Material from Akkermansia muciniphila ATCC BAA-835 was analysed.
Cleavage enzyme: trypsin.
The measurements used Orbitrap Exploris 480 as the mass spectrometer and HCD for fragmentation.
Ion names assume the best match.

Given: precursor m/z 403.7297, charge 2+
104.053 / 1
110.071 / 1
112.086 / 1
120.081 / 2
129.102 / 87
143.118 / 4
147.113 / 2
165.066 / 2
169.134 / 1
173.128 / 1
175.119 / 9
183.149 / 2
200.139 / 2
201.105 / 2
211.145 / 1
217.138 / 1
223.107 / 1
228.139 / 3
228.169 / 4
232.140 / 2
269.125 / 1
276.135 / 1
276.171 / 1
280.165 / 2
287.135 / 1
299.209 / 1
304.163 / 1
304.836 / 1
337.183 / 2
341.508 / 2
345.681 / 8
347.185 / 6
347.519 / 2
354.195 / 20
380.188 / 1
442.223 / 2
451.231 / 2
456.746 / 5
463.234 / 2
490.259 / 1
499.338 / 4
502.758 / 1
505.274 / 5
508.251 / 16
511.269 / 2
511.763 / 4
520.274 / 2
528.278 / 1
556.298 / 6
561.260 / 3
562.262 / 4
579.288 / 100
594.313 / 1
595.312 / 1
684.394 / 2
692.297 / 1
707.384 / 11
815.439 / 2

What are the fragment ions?
112.086 Imm-R-NH3 | 120.081 Imm-F | 175.119 y1 | 200.139 KA internal | 211.145 b2-NH3 | 228.169 b2 | 276.135 AGF internal | 287.135 y2-NH3 | 299.209 b3 | 304.163 y2 | 345.681 y6-NH3++ | 354.195 y6++ | 451.231 y3 | 508.251 y4 | 562.262 y5-NH3 | 579.288 y5 | 707.384 y6

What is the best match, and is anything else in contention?
VKAGFER (0.99)